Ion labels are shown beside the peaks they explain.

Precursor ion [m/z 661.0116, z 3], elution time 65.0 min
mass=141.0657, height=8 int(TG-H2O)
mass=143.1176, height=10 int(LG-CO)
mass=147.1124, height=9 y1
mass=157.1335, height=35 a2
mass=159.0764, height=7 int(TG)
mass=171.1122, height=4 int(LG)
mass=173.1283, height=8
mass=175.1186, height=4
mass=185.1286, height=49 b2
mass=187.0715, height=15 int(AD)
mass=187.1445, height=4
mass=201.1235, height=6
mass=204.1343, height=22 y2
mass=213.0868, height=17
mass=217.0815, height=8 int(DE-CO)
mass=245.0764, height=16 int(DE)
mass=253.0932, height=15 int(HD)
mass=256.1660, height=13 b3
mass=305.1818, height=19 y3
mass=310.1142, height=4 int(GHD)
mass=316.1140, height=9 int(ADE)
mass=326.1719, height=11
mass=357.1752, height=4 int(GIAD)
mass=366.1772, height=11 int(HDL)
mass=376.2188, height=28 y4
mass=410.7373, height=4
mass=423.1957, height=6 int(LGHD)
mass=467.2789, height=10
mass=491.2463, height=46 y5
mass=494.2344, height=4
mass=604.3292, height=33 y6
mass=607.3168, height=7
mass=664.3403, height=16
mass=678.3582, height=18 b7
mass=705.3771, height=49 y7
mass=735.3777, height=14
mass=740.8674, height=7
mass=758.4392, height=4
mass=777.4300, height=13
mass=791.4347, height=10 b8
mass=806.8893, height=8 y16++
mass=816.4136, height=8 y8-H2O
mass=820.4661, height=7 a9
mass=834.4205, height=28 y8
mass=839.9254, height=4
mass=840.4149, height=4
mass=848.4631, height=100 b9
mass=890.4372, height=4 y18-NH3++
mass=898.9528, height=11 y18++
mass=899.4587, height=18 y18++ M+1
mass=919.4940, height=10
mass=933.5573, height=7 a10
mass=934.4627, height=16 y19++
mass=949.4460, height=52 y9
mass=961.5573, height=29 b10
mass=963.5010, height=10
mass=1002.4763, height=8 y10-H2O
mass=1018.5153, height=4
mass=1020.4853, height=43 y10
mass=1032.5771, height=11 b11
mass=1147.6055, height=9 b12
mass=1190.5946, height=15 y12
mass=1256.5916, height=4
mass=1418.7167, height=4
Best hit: IAALGHDLGIADETIDATGK 99%
Calculated mass: 1980.0164 Da
Protein's organism: Paracoccus denitrificans
Precursor neutral mass: 1980.013 Da

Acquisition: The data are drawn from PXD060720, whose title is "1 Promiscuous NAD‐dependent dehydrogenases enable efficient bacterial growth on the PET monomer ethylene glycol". Taxonomy: Paracoccus denitrificans SD1. Conditions of this sample: material: cells. Enzymatic digestion was performed using trypsin. Acquisition details: instrument Orbitrap Exploris 480, fragmentation HCD.